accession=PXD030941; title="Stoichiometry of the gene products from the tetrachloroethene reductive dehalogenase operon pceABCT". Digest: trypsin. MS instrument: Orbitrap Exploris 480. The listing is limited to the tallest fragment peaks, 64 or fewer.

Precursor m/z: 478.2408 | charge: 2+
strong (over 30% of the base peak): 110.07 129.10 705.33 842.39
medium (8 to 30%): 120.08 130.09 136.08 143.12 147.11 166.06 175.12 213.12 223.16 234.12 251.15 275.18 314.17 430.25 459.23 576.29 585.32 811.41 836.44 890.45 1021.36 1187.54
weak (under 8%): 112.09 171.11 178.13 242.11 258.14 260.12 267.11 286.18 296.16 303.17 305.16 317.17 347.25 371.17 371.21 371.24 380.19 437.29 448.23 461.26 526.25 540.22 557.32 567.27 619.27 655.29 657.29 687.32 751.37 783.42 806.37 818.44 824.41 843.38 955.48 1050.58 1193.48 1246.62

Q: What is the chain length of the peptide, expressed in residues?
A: 7 residues long.

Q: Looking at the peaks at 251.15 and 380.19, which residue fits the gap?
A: Gap of 129.04 observed, consistent with residue mass 129.04 for glutamate (E).

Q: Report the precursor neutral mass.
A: The value is 954.467 Da, the product of (m/z − 1.00728) and 2.

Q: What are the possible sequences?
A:
- LHEQWSR (prob. 0.95)

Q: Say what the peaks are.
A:
110.07: imm. H
112.09: imm. R-NH3
175.12: y1
223.16: a2
251.15: b2
267.11: HE internal
380.19: b3
448.23: y3
576.29: y4
687.32: y5-H2O
705.33: y5
842.39: y6